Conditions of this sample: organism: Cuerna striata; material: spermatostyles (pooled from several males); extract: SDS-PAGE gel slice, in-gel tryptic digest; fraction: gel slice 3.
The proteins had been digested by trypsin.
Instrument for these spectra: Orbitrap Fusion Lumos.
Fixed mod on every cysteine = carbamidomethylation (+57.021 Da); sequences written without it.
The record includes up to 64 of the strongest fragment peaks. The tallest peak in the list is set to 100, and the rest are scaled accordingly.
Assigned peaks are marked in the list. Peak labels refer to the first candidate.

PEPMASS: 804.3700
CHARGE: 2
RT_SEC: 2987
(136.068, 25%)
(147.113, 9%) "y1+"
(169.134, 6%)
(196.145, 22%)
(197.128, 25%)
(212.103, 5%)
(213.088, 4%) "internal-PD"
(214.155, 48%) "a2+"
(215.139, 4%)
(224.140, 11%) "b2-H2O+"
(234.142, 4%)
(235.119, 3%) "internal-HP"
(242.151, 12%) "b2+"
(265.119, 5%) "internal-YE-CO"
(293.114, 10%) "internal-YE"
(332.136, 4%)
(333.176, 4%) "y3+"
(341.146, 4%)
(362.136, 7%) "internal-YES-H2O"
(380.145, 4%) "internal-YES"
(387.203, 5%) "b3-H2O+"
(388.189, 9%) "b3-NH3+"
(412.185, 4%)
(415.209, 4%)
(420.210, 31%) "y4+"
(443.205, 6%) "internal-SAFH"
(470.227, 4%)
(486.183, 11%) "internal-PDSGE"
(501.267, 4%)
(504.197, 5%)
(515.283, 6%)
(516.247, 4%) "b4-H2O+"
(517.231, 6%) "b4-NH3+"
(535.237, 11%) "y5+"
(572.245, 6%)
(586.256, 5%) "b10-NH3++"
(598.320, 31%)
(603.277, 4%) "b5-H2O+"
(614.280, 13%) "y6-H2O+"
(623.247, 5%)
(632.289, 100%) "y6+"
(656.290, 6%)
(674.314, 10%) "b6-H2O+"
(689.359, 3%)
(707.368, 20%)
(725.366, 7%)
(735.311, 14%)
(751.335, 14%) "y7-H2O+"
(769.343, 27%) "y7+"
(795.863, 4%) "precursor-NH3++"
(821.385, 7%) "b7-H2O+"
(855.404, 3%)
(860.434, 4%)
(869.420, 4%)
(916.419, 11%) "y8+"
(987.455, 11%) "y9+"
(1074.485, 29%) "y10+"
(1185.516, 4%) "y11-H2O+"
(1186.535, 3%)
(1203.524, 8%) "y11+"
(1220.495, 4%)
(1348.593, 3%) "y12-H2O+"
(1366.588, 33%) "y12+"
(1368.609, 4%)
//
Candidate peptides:
- QIYESAFHPDSGEK 99%
Mass error: -0.6 ppm
Matched intensity: 67%
Cleavages seen: 11 of 13
Source protein: Sidoreflexin (g.35919, A0A1B6GBQ1)
Protein positions: 42-55
Neutral mass: 1606.725 Da